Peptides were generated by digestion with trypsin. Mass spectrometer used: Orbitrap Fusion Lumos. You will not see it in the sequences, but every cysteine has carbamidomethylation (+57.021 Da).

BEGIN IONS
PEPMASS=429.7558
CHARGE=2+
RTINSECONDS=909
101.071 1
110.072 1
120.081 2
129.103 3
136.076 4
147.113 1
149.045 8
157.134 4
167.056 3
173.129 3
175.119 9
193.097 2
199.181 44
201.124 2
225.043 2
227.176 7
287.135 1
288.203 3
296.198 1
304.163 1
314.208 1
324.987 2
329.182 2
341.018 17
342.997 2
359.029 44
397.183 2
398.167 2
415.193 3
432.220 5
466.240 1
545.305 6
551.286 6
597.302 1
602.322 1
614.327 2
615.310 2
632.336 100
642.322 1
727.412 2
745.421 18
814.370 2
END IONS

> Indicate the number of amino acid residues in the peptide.
Residue count: 7.

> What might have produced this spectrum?
1. IISIQER (99%)

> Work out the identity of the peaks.
- y5, 632.336
- a2, 199.181
- y6, 745.421
- y1, 175.119
- b2, 227.176
- y4, 545.305
- y3, 432.220
- int. IS-28, 173.129
- y3-17, 415.193
- int. IS, 201.124
- y5-17, 615.310
- y6-18, 727.412
- int. SIQ, 329.182
- y5-18, 614.327
- y2-17, 287.135
- y2, 304.163
- b3-18, 296.198
- b3, 314.208
- imm Q, 101.071

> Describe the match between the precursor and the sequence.
Theory gives m/z 429.7558; the error is then 0.0 ppm.

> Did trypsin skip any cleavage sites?
None were missed.

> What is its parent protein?
PilZ domain-containing protein (VC_0697, Q9KU32), residues 92 to 98.